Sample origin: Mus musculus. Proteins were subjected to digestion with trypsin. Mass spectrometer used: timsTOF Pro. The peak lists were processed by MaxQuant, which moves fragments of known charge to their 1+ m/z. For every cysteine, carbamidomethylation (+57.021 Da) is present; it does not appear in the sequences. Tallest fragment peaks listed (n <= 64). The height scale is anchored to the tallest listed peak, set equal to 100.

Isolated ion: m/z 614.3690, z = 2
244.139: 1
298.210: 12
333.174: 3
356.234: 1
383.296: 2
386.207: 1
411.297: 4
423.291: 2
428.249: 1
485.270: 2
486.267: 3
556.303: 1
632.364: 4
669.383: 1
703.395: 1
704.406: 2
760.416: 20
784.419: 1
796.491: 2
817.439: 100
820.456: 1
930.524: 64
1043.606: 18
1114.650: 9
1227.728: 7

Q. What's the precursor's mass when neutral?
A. Applying (m/z − 1.00728) × 2 yields 1226.723 Da.

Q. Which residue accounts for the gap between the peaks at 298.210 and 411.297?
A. Taking the difference yields 113.087, in agreement with leucine or isoleucine (L/I), residue mass 113.084.

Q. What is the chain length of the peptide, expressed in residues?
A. Length: 12 residues.

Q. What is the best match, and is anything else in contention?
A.
#1 LAILGGAK[Lactyl]VADK (confidence 0.90)

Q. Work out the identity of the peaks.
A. y3+ at 333.174; y5+ at 632.364; y6+ at 703.395; y7+ at 760.416; y8+ at 817.439; y9+ at 930.524; y10+ at 1043.606; y11+ at 1114.650; b3+ at 298.210; b4+ at 411.297; b8+ at 796.491; precursor+ at 1227.728; internal GAK[Lactyl]V at 428.249

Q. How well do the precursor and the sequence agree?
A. Using the theoretical m/z of 614.3690, one obtains an error of 0.0 ppm.